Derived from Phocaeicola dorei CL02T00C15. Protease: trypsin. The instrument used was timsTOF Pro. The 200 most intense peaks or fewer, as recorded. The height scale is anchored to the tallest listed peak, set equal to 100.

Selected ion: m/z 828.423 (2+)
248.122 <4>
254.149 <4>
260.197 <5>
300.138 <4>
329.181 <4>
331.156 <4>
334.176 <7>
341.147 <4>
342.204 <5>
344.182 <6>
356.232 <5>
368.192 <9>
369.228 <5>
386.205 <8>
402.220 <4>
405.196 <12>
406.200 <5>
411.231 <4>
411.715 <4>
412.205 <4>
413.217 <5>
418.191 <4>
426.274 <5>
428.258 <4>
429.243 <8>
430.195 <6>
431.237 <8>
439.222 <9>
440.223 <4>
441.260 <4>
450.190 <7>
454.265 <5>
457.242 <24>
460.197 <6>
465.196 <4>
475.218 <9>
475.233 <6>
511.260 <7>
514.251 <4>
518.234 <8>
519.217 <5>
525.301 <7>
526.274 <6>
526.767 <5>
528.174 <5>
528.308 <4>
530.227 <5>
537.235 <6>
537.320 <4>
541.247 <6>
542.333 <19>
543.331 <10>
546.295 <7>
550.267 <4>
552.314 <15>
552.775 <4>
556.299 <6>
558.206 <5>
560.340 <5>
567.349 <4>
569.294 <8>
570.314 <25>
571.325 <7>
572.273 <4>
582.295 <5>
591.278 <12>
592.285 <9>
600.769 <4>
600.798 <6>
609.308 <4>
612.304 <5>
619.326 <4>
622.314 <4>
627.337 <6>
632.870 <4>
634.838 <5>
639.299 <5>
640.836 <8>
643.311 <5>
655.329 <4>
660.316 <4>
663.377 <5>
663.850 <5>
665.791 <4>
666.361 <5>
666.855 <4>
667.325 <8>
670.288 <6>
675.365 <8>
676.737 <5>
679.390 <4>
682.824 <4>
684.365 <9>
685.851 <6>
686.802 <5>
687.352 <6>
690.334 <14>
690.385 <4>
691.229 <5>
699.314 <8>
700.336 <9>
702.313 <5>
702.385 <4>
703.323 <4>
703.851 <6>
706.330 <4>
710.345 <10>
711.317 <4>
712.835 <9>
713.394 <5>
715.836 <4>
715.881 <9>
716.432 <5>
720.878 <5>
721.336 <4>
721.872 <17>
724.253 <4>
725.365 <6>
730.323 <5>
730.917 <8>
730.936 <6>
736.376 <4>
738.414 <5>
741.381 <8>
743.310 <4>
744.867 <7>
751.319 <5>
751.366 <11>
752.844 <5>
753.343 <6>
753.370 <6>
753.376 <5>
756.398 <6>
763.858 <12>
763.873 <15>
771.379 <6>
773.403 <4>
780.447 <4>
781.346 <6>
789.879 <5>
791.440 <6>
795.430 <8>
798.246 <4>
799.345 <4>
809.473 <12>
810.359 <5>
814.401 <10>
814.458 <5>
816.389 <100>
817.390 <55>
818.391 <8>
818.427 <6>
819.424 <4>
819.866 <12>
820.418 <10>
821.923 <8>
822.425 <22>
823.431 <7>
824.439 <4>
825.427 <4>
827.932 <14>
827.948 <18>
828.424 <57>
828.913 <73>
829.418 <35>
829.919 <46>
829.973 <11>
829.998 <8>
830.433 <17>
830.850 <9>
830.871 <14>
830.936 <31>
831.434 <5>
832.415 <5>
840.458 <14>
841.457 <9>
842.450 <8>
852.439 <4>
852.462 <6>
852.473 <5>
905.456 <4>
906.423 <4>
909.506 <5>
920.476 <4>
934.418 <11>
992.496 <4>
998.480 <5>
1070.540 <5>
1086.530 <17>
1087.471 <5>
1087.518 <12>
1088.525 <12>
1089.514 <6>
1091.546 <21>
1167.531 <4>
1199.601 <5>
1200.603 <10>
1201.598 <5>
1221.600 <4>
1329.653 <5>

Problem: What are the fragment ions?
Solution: y3 +EEK 405.196, y4 +W 591.278, y6 +PQ 816.389, y9 +NGV 1086.530, y10 +L 1199.601, y13 2+ +LGA 720.878, y14 2+ +A 756.398, b4 329.181, b5 +G 386.205, b6 +A 457.242, b8 +LN 684.365, b9 +G 741.381, b10 +V 840.458, y5-NH3 702.313, y12-H2O 2+ 655.329, b5-H2O 368.192, b6-H2O 439.222, b7-H2O 552.314, b8-H2O 666.361, b11-NH3 920.476, a6 429.243, a9 713.394, precursor 2+ 828.424, internal GVP 254.149, internal PQWEE 670.288, y3 13C 406.200, b6-H2O 13C 440.223, y4 13C 592.285, y6 13C 817.390, y6 13C2 818.391, b10 13C 841.457

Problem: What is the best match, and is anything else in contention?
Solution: GSALGALNGVPQWEEK - very high, 99%

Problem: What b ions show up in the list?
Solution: b4, b5, b6, b8, b9 and b10.